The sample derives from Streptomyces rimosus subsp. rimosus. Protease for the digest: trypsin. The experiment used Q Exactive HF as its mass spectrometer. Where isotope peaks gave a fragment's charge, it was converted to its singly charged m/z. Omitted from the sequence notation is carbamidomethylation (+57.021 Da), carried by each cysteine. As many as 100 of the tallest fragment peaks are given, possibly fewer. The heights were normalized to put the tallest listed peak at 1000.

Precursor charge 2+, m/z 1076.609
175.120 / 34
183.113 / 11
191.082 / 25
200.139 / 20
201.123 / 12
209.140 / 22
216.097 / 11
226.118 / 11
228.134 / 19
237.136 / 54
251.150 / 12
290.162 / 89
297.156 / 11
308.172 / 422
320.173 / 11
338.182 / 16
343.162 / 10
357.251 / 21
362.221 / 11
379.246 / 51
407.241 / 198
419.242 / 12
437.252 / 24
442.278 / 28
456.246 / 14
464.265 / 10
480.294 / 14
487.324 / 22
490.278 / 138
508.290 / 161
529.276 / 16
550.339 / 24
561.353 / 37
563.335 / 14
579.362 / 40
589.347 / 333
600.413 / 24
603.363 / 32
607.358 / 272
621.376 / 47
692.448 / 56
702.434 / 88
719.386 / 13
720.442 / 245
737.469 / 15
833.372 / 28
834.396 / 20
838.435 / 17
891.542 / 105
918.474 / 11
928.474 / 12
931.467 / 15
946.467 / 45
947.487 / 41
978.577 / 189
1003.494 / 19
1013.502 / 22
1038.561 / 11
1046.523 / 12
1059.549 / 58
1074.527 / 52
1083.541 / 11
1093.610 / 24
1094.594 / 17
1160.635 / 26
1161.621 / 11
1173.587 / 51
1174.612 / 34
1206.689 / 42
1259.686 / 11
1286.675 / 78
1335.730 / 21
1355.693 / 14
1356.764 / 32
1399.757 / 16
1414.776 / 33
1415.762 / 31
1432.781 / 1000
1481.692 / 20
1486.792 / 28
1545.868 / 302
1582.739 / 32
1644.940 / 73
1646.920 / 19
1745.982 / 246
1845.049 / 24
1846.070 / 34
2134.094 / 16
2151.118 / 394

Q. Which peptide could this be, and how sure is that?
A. GLHVTVIPEIDSPGHLGAVLK, 0.99

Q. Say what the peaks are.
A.
internal-VT-H2O: 183.113
internal-VT: 201.123
internal-HV-CO: 209.140
internal-GAV: 228.134
internal-HV: 237.136
internal-LH: 251.150
b3-H2O: 290.162
b3: 308.172
internal-HVT-H2O: 320.173
internal-HVT: 338.182
a4: 379.246
b4: 407.241
internal-HVTV: 437.252
a5: 480.294
y5: 487.324
b5-H2O: 490.278
b5: 508.290
a6: 579.362
b6-H2O: 589.347
y6: 600.413
b6: 607.358
a7: 692.448
b7-H2O: 702.434
b7: 720.442
y7: 737.469
y9: 891.542
y10: 978.577
y11: 1093.610
y12: 1206.689
y13: 1335.730
y14-H2O: 1414.776
b14: 1415.762
y14: 1432.781
y15: 1545.868
y16: 1644.940
y17: 1745.982
y18: 1845.049

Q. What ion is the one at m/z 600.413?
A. m/z 600.413: y6, the last 6 residues (LGAVLK), charge 1+.

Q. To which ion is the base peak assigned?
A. The ion at m/z 1432.781 is y14, corresponding to the last 14 residues (PEIDSPGHLGAVLK), charge 1+.

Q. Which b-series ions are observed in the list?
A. b3, b4, b5, b6, b7 and b14.

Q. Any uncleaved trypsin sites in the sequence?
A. No missed sites.